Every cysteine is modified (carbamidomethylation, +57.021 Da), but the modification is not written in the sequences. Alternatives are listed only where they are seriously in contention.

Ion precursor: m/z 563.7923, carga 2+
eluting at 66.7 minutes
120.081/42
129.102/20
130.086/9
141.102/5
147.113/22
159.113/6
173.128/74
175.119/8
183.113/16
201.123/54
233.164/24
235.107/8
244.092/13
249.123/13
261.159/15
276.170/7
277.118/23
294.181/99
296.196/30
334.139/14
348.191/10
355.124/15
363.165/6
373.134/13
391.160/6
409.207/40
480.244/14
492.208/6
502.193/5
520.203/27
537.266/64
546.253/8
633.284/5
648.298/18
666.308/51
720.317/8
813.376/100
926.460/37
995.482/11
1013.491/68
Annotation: {"120.081": "F immonium", "129.102": "y(1)-H2O", "130.086": "y(1)-NH3", "147.113": "y(1)", "173.128": "a(2)", "183.113": "b(2)-H2O", "201.123": "b(2)", "233.164": "int. LF-CO", "244.092": "int. GAN(+0.98)", "249.123": "int. FE-CO", "261.159": "int. LF", "276.170": "y(2)-H2O", "277.118": "int. FE", "294.181": "y(2)", "296.196": "b(3)-H2O", "334.139": "int. FEG", "348.191": "int. SLF", "373.134": "int. EGAN(+0.98)", "391.160": "int. GAN(+0.98)F", "409.207": "y(3)", "480.244": "y(4)", "537.266": "y(5)", "648.298": "y(6)-H2O", "666.308": "y(6)", "813.376": "y(7)", "926.460": "y(8)", "995.482": "y(9)-H2O", "1013.491": "y(9)"}
Assignment: ISLFEGAN(+0.98)FK, very high, 99%
Molecular formula: C53H79N11O16; Intensity explained: 89%; Bonds covered: 9 of 9; Organism: Homo sapiens; Observed mass: 1125.570 Da; Order taken from the database: none

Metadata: Sample organism: Homo sapiens. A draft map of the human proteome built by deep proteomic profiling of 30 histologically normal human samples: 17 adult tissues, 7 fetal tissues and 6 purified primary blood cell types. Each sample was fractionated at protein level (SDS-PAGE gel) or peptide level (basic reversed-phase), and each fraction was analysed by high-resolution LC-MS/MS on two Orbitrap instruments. Sample details: clinical group: histologically normal; time: adult; material: retina; extract: basic reversed-phase peptide fractionation; method: basic reversed-phase fractionation, LTQ Orbitrap Elite; fraction: 19. Protein digestion was performed with trypsin. Fragmentation mode: HCD.